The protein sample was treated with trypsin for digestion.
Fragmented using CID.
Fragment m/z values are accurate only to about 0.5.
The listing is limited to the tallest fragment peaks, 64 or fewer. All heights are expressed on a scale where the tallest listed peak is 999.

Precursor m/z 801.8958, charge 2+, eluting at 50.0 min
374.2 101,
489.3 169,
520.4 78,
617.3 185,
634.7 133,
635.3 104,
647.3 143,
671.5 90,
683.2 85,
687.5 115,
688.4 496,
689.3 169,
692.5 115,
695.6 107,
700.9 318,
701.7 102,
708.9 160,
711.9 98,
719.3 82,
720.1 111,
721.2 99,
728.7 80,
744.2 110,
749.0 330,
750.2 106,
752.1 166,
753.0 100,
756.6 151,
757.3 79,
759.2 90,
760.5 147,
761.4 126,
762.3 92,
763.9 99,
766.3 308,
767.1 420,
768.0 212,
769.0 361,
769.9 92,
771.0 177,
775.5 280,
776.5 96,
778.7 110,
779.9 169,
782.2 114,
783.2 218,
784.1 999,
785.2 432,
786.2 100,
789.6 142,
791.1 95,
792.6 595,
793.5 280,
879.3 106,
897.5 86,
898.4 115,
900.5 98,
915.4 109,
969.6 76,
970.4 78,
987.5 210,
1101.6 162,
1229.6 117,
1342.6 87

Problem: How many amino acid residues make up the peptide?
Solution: Residue count: 15.

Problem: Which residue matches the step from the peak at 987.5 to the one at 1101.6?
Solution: Observed difference: 114.1. Matching residue: asparagine (N). Residue mass: 114.0.

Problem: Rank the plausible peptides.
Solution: TTGGGQNWLAQDLNK
Match probability: 0.99

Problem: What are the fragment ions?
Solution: 489.3 (y4), 617.3 (y5), 688.4 (y6), 987.5 (y8), 1101.6 (y9), 700.9 (y13^2+), 915.4 (b9), 1342.6 (b13), 969.6 (y8-H2O), 970.4 (y8-NH3), 897.5 (b9-H2O), 898.4 (b9-NH3), 374.2 (b5 or y3), 1229.6 (b12 or y10), 792.6 (parent-H2O^2+), 689.3 (y6 isotope)

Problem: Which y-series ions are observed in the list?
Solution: y4, y5, y6, y8, y9 and y13.